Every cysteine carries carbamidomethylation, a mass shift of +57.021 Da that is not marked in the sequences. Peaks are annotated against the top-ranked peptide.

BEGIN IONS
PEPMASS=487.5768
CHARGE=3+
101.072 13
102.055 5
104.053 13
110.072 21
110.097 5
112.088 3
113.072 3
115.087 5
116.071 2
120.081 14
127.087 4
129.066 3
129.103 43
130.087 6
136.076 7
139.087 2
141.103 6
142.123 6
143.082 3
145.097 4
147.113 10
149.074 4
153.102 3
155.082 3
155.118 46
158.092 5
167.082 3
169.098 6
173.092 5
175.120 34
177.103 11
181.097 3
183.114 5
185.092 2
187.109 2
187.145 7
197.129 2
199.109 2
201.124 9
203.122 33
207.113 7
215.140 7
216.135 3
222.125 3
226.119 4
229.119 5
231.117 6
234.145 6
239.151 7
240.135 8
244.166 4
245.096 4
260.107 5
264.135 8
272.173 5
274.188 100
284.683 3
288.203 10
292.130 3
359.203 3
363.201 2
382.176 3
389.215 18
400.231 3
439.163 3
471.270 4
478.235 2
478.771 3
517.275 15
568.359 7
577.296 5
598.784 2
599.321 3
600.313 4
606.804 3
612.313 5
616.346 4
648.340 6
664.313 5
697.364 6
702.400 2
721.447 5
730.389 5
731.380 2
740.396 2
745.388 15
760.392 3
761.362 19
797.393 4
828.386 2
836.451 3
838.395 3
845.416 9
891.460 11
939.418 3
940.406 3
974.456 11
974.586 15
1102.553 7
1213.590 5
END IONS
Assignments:
y1+ +R	175.120
y2+ +V	274.188
y3+ +D	389.215
y5+ +QV	616.346
y6+ +N	730.389
y7+ +D	845.416
y8+ +E	974.456
y9+ +K	1102.553
b2+ +VM	231.117
y1-NH3+	158.092
y5-NH3+	599.321
y7-NH3+	828.386
y10-NH3+	1213.590
y10-H2O++	606.804
a2+	203.122
immonium Q	101.072
immonium E	102.055
immonium M	104.053
immonium R-NH3	112.088
Assignment: VMQKEDNQVDVR
Est. probability: 0.98
Monoisotopic mass: 1459.7089 Da | Share of listed intensity explained: 35% | Taxon: Homo sapiens | Order taken from the database: V1-M2, Q8-V9

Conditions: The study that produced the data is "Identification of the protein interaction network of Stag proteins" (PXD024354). The sample material stems from Homo sapiens. Recorded for this sample: strain: HCT116 RAD21-mAID-mClover OsTIR1; material: chromatin-bound protein immunoprecipitate. The sample was digested using trypsin. Instrument used: Q Exactive. Fragment m/z values are singly charged equivalents where a charge could be assigned, and as recorded otherwise.